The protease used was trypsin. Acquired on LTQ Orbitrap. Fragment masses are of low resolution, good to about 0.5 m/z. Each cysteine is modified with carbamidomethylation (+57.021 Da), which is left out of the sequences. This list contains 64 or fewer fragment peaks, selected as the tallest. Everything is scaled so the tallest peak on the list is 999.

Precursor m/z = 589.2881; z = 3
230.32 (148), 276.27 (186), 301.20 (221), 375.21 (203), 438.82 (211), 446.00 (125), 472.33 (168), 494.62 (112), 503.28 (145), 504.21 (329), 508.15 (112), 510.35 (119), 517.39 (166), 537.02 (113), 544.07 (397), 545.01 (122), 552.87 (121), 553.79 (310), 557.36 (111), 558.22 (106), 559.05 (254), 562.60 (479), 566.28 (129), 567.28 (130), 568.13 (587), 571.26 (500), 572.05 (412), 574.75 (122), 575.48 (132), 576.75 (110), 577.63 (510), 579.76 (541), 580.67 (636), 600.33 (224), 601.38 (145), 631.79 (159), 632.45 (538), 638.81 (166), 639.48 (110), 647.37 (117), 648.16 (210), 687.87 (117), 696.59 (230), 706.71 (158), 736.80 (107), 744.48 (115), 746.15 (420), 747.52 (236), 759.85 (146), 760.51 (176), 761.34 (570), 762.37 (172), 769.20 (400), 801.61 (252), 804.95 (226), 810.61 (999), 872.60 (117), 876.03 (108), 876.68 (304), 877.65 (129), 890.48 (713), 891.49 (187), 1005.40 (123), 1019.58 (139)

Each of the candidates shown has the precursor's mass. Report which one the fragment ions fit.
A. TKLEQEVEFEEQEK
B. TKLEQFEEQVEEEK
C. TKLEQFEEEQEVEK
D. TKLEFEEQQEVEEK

C

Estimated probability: 99%
Assigned peaks: 810.61 b13^2, 890.48 y7, 568.13 b9^2, 761.34 y6, 632.45 y5, 746.15 b12^2, 769.20 y12^2, 504.21 y4, 876.68 b7, 801.61 b13-H2O^2, 747.52 b6, 696.59 b11^2, 600.33 b5, 438.82 b7^2, 648.16 y10^2, 375.21 y3, 891.49 y7+i, 276.27 y2, 762.37 y6+i, 472.33 b4, 631.79 b10^2, 230.32 b2, 503.28 b8^2, 1019.58 y8, 877.65 b7+i, 446.00 y7^2, 1005.40 b8, 510.35 y8^2